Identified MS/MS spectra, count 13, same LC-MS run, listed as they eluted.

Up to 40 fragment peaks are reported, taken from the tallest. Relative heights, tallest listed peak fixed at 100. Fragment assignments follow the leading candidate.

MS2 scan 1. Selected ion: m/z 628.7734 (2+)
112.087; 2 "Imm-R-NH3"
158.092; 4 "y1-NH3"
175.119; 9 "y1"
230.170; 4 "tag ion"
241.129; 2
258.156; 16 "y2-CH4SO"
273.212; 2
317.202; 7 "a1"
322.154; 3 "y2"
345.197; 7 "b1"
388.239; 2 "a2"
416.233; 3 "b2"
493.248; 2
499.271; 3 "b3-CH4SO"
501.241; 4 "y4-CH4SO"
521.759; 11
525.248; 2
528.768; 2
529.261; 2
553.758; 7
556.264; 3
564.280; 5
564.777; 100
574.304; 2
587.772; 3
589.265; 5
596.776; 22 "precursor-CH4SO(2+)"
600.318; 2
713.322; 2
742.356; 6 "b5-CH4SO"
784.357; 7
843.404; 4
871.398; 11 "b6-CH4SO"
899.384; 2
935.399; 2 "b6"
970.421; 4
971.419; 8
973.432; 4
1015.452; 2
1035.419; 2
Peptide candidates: {"[TMT6plex]-DAM[Oxidation]ENEM[Oxidation]R": "strong, 90%"}

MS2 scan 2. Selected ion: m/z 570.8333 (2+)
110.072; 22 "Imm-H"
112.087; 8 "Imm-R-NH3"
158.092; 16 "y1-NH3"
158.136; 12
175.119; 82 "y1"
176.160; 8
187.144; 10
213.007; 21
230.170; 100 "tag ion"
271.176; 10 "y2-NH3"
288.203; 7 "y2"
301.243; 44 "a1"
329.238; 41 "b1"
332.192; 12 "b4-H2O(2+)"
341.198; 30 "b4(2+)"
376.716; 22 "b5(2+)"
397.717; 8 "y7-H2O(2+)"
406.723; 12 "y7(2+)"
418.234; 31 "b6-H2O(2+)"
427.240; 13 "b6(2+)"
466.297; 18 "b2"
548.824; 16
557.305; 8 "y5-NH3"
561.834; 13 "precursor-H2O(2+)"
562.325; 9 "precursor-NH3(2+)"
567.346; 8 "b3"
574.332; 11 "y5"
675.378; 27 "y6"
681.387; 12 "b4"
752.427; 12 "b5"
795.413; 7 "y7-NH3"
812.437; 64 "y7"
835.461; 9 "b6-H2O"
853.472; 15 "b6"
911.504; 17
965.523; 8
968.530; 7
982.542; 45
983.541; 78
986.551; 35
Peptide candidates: {"[TMT6plex]-VHTNATIR": "very strong, 99%"}

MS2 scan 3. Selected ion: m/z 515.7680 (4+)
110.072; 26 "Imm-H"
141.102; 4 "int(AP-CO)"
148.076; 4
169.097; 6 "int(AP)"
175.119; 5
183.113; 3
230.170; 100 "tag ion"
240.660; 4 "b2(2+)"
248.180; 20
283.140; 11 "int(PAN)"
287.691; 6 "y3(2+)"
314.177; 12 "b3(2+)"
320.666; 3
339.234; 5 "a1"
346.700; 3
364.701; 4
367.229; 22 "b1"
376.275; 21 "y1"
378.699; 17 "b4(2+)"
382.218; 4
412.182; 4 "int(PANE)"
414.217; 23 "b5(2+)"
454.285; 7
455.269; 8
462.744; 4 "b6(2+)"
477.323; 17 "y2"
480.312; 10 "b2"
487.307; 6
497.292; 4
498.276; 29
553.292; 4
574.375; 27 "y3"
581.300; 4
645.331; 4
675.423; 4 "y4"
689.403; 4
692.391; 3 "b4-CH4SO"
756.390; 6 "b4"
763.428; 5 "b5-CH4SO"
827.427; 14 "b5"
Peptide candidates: {"[TMT6plex]-HLM[Oxidation]EAPANEM[Oxidation]TPTK[TMT6plex]": "very strong, 99%"}

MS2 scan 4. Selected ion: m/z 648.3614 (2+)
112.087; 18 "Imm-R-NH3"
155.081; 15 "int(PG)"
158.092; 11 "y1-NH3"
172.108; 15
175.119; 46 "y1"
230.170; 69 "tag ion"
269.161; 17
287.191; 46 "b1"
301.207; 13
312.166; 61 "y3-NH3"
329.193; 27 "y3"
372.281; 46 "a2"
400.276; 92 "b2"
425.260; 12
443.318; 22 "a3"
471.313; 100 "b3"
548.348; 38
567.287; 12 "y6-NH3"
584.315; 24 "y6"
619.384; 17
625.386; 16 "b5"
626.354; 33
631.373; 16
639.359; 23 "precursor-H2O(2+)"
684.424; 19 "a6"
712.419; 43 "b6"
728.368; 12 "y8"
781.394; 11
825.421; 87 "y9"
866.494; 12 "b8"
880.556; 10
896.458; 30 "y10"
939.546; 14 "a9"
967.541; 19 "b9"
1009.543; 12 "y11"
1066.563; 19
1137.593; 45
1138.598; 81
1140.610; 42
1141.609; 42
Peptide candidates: {"[TMT6plex]-GLAPGSPGTPGR": "very strong, 99%"}

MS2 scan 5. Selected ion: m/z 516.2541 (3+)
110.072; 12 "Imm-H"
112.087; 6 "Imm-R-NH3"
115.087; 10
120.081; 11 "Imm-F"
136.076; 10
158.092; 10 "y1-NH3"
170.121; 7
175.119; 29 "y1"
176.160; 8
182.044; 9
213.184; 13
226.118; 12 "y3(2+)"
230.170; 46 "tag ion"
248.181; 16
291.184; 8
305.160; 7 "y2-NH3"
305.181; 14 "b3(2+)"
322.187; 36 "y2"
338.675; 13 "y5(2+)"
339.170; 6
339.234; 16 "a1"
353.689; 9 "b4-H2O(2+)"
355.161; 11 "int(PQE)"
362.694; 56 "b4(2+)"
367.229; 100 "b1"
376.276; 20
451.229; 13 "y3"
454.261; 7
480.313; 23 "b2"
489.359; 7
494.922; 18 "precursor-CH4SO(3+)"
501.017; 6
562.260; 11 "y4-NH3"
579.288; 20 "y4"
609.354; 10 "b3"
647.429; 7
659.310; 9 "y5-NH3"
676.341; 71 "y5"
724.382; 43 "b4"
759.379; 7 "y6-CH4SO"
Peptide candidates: {"[TMT6plex]-HIEDM[Oxidation]PQEFR": "very strong, 99%"}

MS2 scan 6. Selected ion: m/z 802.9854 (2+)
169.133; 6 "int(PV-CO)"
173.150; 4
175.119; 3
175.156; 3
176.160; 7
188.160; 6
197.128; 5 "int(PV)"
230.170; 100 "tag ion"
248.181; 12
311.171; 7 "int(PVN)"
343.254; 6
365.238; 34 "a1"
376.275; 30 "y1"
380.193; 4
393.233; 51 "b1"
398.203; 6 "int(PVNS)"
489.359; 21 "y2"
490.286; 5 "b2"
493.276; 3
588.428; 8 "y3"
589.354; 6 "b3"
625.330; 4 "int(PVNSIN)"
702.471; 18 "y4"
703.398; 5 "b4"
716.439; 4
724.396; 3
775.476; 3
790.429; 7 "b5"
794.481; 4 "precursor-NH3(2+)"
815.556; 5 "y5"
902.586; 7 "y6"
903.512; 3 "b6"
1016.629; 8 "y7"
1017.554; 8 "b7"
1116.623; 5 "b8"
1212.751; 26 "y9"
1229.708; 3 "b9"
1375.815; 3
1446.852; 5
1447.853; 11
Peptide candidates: {"[TMT6plex]-YPVNSINVLK[TMT6plex]": "very strong, 99%"}

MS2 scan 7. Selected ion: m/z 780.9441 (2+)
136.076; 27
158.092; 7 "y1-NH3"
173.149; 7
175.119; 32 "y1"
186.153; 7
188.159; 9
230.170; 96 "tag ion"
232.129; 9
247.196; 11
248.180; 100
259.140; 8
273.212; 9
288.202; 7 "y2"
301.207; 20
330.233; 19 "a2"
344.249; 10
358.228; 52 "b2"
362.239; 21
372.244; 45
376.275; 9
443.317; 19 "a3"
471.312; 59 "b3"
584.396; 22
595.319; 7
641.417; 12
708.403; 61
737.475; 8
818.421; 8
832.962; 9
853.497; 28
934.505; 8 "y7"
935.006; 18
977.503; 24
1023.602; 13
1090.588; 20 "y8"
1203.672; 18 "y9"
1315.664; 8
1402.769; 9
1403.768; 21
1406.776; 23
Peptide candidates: {"[TMT6plex]-GALREFLQELR": "strong, 90%"}

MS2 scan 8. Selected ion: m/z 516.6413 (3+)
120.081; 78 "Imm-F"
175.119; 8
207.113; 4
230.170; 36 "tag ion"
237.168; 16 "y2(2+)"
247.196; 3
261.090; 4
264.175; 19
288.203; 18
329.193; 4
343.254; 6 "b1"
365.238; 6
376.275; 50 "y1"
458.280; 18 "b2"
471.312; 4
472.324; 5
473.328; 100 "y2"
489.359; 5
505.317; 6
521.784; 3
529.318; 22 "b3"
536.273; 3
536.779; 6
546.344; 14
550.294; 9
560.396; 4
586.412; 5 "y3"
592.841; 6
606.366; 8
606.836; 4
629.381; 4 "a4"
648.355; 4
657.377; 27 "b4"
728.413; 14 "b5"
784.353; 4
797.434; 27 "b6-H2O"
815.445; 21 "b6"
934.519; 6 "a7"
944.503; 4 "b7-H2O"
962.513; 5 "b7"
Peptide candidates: {"[TMT6plex]-LDAQASFLPK[TMT6plex]": "very strong, 99%"}

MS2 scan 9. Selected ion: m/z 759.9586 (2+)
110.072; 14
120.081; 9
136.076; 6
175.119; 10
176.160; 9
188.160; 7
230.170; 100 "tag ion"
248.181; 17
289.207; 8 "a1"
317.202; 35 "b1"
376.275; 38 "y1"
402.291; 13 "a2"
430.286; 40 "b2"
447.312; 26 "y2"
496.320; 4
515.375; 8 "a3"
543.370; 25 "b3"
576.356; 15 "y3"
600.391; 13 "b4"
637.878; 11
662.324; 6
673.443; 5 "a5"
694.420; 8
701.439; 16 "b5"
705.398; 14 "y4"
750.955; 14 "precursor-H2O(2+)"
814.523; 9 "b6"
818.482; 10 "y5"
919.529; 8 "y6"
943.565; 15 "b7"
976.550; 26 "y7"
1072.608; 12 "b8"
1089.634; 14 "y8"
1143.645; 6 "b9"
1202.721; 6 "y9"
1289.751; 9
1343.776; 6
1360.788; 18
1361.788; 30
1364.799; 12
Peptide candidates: {"[TMT6plex]-SLLGTLEEAK[TMT6plex]": "very strong, 99%"}

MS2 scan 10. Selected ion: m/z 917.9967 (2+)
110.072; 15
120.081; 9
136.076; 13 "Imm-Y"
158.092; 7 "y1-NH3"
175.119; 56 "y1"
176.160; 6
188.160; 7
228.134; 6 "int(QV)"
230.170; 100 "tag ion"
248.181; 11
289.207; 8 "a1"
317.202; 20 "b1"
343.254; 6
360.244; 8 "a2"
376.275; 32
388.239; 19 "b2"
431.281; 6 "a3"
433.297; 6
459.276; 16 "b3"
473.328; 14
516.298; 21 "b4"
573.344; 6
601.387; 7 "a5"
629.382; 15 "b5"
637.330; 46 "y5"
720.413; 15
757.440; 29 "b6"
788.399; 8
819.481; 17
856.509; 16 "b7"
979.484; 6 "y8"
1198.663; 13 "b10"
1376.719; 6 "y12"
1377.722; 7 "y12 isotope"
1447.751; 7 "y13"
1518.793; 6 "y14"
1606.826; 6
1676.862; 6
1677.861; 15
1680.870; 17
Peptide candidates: {"[TMT6plex]-SAAGLQVLNDYLADR": "very strong, 99%"}

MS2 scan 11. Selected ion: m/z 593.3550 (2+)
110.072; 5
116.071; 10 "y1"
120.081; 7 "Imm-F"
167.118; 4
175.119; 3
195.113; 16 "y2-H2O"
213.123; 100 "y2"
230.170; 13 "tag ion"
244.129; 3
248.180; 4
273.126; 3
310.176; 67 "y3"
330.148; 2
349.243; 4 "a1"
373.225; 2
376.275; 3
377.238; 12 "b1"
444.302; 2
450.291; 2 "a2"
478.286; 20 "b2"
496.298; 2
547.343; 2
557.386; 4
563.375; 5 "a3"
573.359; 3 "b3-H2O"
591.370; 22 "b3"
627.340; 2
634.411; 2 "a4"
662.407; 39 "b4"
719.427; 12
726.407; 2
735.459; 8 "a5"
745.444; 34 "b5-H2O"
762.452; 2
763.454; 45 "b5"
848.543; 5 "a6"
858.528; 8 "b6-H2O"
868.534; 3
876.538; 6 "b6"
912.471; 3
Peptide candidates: {"[TMT6plex]-FTIATLPPP": "very strong, 99%"}

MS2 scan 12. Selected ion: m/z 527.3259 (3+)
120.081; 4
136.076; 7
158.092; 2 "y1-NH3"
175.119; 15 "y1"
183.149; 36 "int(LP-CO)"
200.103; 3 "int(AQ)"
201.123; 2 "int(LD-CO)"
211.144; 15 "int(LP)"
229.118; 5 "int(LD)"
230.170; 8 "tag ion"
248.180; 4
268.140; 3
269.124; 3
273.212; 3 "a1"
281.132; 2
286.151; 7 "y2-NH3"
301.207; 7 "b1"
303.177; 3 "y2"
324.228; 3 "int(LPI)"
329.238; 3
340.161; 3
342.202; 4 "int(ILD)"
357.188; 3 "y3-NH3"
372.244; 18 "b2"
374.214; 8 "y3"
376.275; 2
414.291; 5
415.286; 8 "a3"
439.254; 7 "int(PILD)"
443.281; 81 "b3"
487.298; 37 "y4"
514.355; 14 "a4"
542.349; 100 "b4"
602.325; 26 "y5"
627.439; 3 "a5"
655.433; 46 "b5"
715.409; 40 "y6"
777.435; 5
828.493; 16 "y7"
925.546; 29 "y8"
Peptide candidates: {"[TMT6plex]-AAAVLPILDLAQR": "very strong, 99%"}

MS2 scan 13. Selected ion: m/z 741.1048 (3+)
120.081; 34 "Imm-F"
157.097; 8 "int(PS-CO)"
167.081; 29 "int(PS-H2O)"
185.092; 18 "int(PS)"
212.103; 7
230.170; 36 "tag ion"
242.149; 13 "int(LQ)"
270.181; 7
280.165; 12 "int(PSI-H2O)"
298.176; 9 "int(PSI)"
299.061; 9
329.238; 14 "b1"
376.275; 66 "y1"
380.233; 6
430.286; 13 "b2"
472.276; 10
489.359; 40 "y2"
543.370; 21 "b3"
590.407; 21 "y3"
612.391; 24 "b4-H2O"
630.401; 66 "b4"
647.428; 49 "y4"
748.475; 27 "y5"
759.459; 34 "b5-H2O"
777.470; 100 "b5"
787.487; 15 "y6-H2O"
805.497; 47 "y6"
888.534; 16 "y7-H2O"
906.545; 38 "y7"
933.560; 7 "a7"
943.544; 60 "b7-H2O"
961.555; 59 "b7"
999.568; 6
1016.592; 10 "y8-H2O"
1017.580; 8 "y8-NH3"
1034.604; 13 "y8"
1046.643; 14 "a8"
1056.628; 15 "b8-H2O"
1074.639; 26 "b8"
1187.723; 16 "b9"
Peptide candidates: {"[TMT6plex]-VTLSFPSILQTGTGTLK[TMT6plex]": "very strong, 99%"}

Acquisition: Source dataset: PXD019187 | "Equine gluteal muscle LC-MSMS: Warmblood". Sample organism: Equus caballus. Recorded for this sample: strain: Warmblood; material: gluteus medius muscle; mixed groups: myofibrillar myopathy and control horses in one TMT10 set; extract: RIPA buffer protein extract, tryptic peptides. Proteolysis was carried out with trypsin. MS used: Q Exactive HF.